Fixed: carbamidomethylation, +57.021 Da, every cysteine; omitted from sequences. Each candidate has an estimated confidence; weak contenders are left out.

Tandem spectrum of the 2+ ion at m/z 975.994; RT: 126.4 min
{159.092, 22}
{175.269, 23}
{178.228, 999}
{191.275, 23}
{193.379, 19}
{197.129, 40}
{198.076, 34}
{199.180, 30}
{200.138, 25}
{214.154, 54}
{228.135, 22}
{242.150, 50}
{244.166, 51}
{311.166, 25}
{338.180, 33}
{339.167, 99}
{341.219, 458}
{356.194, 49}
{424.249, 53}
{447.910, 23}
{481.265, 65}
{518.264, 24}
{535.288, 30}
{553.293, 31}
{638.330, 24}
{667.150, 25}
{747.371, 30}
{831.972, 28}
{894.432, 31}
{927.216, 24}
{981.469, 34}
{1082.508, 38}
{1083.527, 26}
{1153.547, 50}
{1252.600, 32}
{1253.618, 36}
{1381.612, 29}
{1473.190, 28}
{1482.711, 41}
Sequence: QLNLTEVATSFGFSDPPK, confident
Modified residues: none | Monoisotopic mass: 1949.9735 Da | Intensity explained: 38% | Backbone bonds with an ion: 10 of 17 | Precursor neutral mass: 1949.973 Da | Specificity: one end was not made by the enzyme | Order not fixed by the main ion series: Q1-L2, T5-V7, G12-D15, P17-K18
Peak labels: {"a2": 214.15, "b2": 242.15, "y2": 244.17, "b3-H2O": 338.18, "b3-NH3": 339.17, "y3": 341.22, "b3": 356.19, "b5-NH3": 553.29, "y7": 747.37, "y8": 894.43, "y9": 981.47, "y10": 1082.51, "y11": 1153.55, "y14": 1482.71}

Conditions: The sample originates from Arabidopsis thaliana. The study asks whether the Arabidopsis histone chaperone ASF1 works with the HIRA (H3.3) or CAF-1 (H3.1) deposition pathway. Immunoprecipitation-mass spectrometry of tagged ASF1A and ASF1B from inflorescences identified interacting proteins, alongside genetic, chromatin and transcriptomic analyses of asf1 mutants. Sample conditions: strain: Col-0; method: IP-MS, 140 min gradient, Orbitrap. Proteins were proteolysed with trypsin. Fragmented using HCD.